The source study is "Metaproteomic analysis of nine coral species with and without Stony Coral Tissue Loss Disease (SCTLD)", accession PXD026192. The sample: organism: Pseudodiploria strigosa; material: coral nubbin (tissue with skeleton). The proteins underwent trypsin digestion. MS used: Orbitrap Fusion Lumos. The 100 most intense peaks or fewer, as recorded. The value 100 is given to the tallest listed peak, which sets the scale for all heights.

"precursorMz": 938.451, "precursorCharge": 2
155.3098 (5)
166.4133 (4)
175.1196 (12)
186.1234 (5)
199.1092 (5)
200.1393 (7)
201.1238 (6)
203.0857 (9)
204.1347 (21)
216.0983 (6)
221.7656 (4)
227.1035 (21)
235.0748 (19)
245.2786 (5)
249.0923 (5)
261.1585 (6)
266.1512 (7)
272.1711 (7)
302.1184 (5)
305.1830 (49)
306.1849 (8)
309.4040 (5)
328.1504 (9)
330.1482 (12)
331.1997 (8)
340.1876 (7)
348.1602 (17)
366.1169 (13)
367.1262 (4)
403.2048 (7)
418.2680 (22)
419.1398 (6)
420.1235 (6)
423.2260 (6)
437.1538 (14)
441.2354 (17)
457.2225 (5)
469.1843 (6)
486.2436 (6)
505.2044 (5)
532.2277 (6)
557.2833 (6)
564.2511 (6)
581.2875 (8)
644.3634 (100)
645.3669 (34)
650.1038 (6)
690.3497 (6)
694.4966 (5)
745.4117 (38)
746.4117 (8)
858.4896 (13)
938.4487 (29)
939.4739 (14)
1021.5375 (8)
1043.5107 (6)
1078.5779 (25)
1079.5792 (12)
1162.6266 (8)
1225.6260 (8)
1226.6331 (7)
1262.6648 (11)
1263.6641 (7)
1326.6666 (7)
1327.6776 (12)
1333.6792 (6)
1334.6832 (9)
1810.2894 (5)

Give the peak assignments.
204.1347  y2
305.1830  y3
418.2680  y4
644.3634  y6
745.4117  y7
858.4896  y8
1078.5779  y10
1225.6260  y11
1326.6666  y12
201.1238  b2
348.1602  b3
186.1234  y2-H2O
1262.6648  y12-CH4SO
690.3497  y13-H2O 2+
330.1482  b3-H2O
486.2436  b5-CH4SO
532.2277  b5-H2O
938.4487  prec 2+
199.1092  internal TP
203.0857  internal MA
227.1035  internal PE
235.0748  internal SM(ox)
249.0923  internal TM(ox)
328.1504  internal TPE
340.1876  internal PEI
366.1169  internal SM(ox)M
437.1538  internal SM(ox)MA
441.2354  internal ITPE
306.1849  y3 M+1
645.3669  y6 M+1
746.4117  y7 M+1
1079.5792  y10 M+1
1226.6331  y11 M+1
1263.6641  y12-CH4SO M+1

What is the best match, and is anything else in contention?
ISM(ox)MATM(ox)GYITPEITGK (99%)